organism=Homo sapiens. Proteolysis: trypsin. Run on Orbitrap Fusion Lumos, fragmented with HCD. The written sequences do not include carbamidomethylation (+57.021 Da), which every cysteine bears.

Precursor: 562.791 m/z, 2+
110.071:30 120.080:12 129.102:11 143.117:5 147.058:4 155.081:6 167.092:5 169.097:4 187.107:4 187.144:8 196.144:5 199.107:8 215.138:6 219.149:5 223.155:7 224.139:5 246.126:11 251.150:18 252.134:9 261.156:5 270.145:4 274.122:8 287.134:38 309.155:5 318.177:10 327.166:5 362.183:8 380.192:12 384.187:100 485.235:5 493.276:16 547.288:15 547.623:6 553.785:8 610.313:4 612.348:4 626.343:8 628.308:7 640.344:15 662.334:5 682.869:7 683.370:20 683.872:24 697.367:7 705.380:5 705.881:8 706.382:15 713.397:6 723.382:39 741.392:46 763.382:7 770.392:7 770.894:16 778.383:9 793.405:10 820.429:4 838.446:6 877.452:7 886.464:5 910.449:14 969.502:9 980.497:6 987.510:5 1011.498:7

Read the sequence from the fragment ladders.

Precursor record: m/z 562.791 | charge 2+ | neutral mass 1123.567 Da.

y-ion series, C-terminus onward, starting at 19.018 (water plus a proton):
y(n) 287.134: +268.116 = a gap, perhaps H + M
y(n) 384.187: +97.053 = P
y(n) 485.235: +101.048 = T
y(n) 987.510: +502.275 = a stretch of undetermined residues
From the last y ion to the intact peptide (MH+): 137.06 = H

b series, read from the N-terminus, beginning at a proton (1.007):
b2 251.150: +250.143 = a gap, perhaps H + L/I
b3 380.192: +129.042 = E
b4 493.276: +113.084 = L/I
b5 640.344: +147.068 = F
b6 741.392: +101.048 = T
b7 838.446: +97.054 = P
MH+ less water exceeds the last b ion by 268.12, corresponding to a gap, perhaps H + M

b 251.150 plus y 987.510 differs from the neutral mass plus two protons by 113.08 = L/I

Reading, N- to C-terminus: HLELFTP[gap 268.116] (unresolved stretches are given as masses). I and L are not distinguished.

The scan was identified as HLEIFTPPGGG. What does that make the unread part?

- PGGG: calculated 268.117, observed 268.116
The peptide's calculated mass is 1123.566 Da.

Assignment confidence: 0.99
Explained peaks:
  384.187 y5
  741.392 b6
  723.382 b6-H2O
  287.134 y4
  110.071 Imm-H
  251.150 b2
  493.276 b4
  640.344 b5
  120.080 Imm-F
  380.192 b3
  969.502 y10-H2O
  252.134 int(PPG)
  362.183 b3-H2O
  199.107 int(TP)
  553.785 parent-H2O^2
  223.155 a2
  713.397 a6
  155.081 int(PG)
  838.446 b7
  309.155 int(PPGG)
  987.510 y10
  485.235 y6
  612.348 a5
  820.429 b7-H2O